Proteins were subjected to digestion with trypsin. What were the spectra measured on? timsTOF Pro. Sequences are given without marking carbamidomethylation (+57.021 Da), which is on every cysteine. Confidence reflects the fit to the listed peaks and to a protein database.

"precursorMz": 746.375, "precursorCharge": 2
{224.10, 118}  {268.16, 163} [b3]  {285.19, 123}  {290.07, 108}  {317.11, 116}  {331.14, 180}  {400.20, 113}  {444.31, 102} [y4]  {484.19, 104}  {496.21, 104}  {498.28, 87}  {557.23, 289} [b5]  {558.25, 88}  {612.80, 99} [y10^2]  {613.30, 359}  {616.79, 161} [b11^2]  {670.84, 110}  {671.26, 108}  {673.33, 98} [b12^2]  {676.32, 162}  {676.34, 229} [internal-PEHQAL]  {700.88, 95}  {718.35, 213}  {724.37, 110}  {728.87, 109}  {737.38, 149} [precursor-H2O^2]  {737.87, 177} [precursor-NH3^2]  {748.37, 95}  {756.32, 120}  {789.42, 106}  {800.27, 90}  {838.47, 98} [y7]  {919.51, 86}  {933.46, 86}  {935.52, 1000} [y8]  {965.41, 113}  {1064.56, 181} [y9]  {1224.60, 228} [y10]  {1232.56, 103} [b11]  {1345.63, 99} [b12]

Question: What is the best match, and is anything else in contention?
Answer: GPLCEPEHQALLK (confidence 0.99)

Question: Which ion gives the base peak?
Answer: The m/z 935.52 peak is y8, meaning the last 8 residues (PEHQALLK), charge 1+.

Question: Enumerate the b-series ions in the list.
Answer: b3, b5, b11 and b12.